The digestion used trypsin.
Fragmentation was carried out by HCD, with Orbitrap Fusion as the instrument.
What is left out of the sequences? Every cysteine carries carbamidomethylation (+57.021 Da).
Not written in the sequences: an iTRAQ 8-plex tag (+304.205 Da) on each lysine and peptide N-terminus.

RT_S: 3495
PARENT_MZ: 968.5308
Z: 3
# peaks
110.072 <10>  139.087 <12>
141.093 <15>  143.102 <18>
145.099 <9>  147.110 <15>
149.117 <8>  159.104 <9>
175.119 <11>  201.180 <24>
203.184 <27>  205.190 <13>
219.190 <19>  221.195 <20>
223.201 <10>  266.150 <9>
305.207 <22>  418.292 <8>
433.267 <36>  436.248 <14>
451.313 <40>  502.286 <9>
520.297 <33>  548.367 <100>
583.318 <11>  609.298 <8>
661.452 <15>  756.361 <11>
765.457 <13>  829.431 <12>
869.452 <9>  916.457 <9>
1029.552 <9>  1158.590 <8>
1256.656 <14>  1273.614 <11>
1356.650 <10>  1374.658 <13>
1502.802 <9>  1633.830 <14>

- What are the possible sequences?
  QSPPDSLEDTPPATQNFIIPK [0.90]

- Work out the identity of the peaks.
  266.150 = internal PPA | 433.267 = b1 | 451.313 = y1 | 502.286 = b2-H2O | 520.297 = b2 | 548.367 = y2 | 609.298 = internal PPATQN | 661.452 = y3 | 765.457 = y11(2+) | 829.431 = b5 | 916.457 = b6 | 1029.552 = b7 | 1158.590 = b8 | 1273.614 = b9 | 1356.650 = b10-H2O | 1374.658 = b10